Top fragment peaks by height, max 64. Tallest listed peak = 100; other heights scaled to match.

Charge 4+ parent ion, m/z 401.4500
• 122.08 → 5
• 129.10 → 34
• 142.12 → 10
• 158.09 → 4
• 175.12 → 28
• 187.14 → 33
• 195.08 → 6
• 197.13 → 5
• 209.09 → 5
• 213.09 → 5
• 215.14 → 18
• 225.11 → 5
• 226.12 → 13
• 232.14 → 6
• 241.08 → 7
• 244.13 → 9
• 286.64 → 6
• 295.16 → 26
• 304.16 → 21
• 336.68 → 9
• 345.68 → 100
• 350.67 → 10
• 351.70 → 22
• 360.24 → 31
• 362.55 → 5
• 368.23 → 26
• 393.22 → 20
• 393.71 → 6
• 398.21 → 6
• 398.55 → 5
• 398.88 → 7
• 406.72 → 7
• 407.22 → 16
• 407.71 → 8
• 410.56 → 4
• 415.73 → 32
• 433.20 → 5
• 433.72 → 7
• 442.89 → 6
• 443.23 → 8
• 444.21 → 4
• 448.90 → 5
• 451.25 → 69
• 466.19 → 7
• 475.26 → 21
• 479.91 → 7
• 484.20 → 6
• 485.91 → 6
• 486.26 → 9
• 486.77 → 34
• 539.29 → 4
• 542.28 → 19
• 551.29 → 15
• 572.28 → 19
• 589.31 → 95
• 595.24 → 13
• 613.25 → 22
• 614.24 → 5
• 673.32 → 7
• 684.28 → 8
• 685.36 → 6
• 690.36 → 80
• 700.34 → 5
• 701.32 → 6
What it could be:
* EEDKEAAQLREER	99%
Calculated monoisotopic mass: 1601.7645 Da; Bond coverage: 11 of 12; Source protein: Elongation factor 1-delta (EEF1D, P29692); Location: 166-178; Species: Homo sapiens; Precursor neutral mass: 1601.771 Da
Fragment matches: 589.31: y4+, 451.25: y7++, 486.77: y8++, 415.73: y6++, 175.12: y1+, 295.16: y4++, 613.25: b5-H2O+, 351.70: y5++, 304.16: y2+, 542.28: y9-H2O++, 572.28: y4-NH3+, 407.22: y6-NH3++, 551.29: y9++, 244.13: int(DK), 684.28: b6-H2O+, 406.72: y6-H2O++, 241.08: b2-H2O+, 286.64: y4-NH3++, 484.20: b4-H2O+, 448.90: y11+++, 433.20: y3+, 158.09: y1-NH3+, 444.21: int(DKEA), 410.56: y10+++

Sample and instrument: Source species: Homo sapiens. Tandem mass spectra were obtained by HCD.